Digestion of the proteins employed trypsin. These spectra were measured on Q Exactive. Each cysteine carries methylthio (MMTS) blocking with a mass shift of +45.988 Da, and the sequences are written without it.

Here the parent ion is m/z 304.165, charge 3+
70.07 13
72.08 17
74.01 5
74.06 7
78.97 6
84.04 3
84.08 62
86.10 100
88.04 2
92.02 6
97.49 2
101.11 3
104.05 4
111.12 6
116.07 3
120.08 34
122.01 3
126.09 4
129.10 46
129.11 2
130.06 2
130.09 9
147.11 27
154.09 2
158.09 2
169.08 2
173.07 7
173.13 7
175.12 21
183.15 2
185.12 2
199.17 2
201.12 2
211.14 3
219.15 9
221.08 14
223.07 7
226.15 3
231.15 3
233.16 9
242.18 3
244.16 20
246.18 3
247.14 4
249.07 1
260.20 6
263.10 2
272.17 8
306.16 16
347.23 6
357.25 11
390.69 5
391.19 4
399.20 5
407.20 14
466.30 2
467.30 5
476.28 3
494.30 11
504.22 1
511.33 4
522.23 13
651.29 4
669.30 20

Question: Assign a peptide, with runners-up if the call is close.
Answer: LKFDTMR
Probability: 0.99

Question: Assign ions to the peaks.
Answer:
| m/z | ion |
|---|---|
| 74.06 | immonium T |
| 84.08 | immonium K-NH3 |
| 86.10 | immonium L/I |
| 88.04 | immonium D |
| 101.11 | immonium K |
| 104.05 | immonium M |
| 120.08 | immonium F |
| 129.11 | immonium R |
| 158.09 | y1-NH3 |
| 175.12 | y1 |
| 242.18 | b2 |
| 306.16 | y2 |
| 390.69 | y6-NH3++ |
| 391.19 | int KFD |
| 399.20 | y6++ |
| 407.20 | y3 |
| 504.22 | y4-H2O |
| 522.23 | y4 |
| 651.29 | y5-H2O |
| 669.30 | y5 |

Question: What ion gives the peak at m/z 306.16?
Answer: m/z 306.16, ion y2, the last 2 residues (MR), charge 1+.

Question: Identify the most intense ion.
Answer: What appears at m/z 86.10 is immonium L/I, namely the immonium ion of leucine or isoleucine.

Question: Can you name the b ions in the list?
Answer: b2.

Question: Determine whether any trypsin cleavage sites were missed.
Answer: Total missed: 1 (after K2).